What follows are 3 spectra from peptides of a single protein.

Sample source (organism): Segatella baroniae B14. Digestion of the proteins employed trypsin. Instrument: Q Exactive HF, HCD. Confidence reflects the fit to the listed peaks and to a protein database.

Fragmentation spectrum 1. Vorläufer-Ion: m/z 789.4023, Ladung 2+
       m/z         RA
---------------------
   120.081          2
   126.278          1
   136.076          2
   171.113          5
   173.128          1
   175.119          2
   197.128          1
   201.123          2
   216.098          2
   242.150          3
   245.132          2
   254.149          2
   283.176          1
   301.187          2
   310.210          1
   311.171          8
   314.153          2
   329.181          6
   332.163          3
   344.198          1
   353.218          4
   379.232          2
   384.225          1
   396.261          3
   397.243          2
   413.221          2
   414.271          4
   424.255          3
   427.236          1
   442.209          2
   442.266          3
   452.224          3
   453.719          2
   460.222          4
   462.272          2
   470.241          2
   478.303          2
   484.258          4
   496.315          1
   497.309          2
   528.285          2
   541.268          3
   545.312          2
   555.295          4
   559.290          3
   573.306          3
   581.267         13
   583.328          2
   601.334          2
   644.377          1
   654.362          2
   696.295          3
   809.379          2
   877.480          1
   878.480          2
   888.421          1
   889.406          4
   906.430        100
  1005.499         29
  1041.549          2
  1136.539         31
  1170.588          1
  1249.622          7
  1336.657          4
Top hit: LGASLMVPIDEYNR
Chance of being right: 99%
Alternatives: none found
Peak labels:
* 136.076 = Y immonium
* 171.113 = b2
* 173.128 = int(SL-CO)
* 175.119 = y1
* 197.128 = int(VP)
* 201.123 = int(SL)
* 216.098 = int(GAS)
* 242.150 = b3
* 245.132 = int(LM)
* 301.187 = a4
* 310.210 = int(VPI)
* 311.171 = b4-H2O
* 314.153 = int(SLM-H2O)
* 329.181 = b4
* 332.163 = int(SLM)
* 344.198 = int(LMV)
* 414.271 = a5
* 424.255 = b5-H2O
* 442.266 = b5
* 452.224 = y3
* 453.719 = y7^2
* 545.312 = a6
* 555.295 = b6-H2O
* 573.306 = b6
* 581.267 = y4
* 654.362 = b7-H2O
* 696.295 = y5
* 809.379 = y6
* 888.421 = y7-H2O
* 889.406 = y7-NH3
* 906.430 = y7
* 1005.499 = y8
* 1136.539 = y9
* 1249.622 = y10
* 1336.657 = y11

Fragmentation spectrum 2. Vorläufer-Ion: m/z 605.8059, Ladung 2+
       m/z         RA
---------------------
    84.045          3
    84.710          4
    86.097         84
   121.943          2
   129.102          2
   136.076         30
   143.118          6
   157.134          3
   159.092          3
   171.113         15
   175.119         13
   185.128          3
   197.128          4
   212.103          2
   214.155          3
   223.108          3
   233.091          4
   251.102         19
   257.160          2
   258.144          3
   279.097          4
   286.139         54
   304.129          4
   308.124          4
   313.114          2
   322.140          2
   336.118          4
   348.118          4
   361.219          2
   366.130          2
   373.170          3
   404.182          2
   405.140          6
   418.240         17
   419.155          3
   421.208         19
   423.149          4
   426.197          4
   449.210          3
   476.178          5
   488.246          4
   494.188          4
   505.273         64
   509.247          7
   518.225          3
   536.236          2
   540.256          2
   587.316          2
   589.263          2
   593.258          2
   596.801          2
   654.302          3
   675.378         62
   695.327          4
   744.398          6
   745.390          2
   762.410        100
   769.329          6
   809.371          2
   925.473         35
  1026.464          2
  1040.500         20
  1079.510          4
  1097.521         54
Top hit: IGDYSAVSGSVR
Chance of being right: 99%
Alternatives: none found
Peak labels:
* 86.097 = L/I immonium
* 136.076 = Y immonium
* 143.118 = a2
* 171.113 = b2
* 175.119 = y1
* 223.108 = int(YS-CO)
* 233.091 = int(YS-H2O)
* 251.102 = int(YS)
* 257.160 = y2-NH3
* 258.144 = a3
* 279.097 = int(DY)
* 286.139 = b3
* 304.129 = int(YSA-H2O)
* 322.140 = int(YSA)
* 336.118 = int(GDY)
* 348.118 = int(DYS-H2O)
* 361.219 = y3
* 366.130 = int(DYS)
* 418.240 = y4
* 421.208 = int(YSAV)
* 423.149 = int(GDYS)
* 488.246 = y5-NH3
* 505.273 = y5
* 518.225 = b5-H2O
* 536.236 = b5
* 540.256 = y11-H2O^2
* 587.316 = y6-NH3
* 589.263 = b6-H2O
* 596.801 = parent-H2O^2
* 675.378 = y7
* 744.398 = y8-H2O
* 745.390 = y8-NH3
* 762.410 = y8
* 925.473 = y9
* 1040.500 = y10
* 1079.510 = y11-H2O
* 1097.521 = y11

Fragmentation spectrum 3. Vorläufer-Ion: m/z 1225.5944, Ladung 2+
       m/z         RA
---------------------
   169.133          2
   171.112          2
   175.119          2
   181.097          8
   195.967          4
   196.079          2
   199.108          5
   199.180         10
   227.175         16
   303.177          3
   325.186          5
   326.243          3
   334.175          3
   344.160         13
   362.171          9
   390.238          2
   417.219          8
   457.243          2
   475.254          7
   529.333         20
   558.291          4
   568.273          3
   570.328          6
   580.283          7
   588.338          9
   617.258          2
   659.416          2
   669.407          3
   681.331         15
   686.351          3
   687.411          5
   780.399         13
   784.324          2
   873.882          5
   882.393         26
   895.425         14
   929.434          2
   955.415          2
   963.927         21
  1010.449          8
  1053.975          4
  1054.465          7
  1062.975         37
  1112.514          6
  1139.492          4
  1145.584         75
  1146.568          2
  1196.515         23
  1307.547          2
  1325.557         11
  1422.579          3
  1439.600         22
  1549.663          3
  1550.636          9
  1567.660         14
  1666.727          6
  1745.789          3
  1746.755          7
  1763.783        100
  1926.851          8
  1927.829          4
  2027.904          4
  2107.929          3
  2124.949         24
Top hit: LLVPTYPVQNEGEDDVTYNQR
Chance of being right: 99%
Alternatives: none found
Peak labels:
* 171.112 = int(PT-CO)
* 175.119 = y1
* 181.097 = int(PT-H2O)
* 199.108 = int(PT)
* 199.180 = a2
* 227.175 = b2
* 303.177 = y2
* 325.186 = int(PVQ)
* 326.243 = b3
* 344.160 = int(PTY-H2O)
* 362.171 = int(PTY)
* 417.219 = y3
* 558.291 = int(PTYPV)
* 568.273 = int(PVQNE)
* 580.283 = y4
* 659.416 = a6
* 681.331 = y5
* 686.351 = int(PTYPVQ)
* 687.411 = b6
* 780.399 = y6
* 873.882 = y15-NH3^2
* 882.393 = y15^2
* 895.425 = y7
* 955.415 = y16-NH3^2
* 963.927 = y16^2
* 1010.449 = y8
* 1053.975 = y18-H2O^2
* 1054.465 = y18-NH3^2
* 1062.975 = y18^2
* 1112.514 = y19^2
* 1139.492 = y9
* 1196.515 = y10
* 1307.547 = y11-H2O
* 1325.557 = y11
* 1422.579 = y12-NH3
* 1439.600 = y12
* 1550.636 = y13-NH3
* 1567.660 = y13
* 1666.727 = y14
* 1746.755 = y15-NH3
* 1763.783 = y15
* 1926.851 = y16
* 2027.904 = y17
* 2107.929 = y18-NH3
* 2124.949 = y18

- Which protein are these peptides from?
  Uncharacterized protein (PBR_0479, D8DZY2).

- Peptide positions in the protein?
  IGDYSAVSGSVR (107-118), LGASLMVPIDEYNR (232-245), LLVPTYPVQNEGEDDVTYNQR (255-275).

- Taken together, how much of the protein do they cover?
  Together they cover 47 out of 388 residues (12%).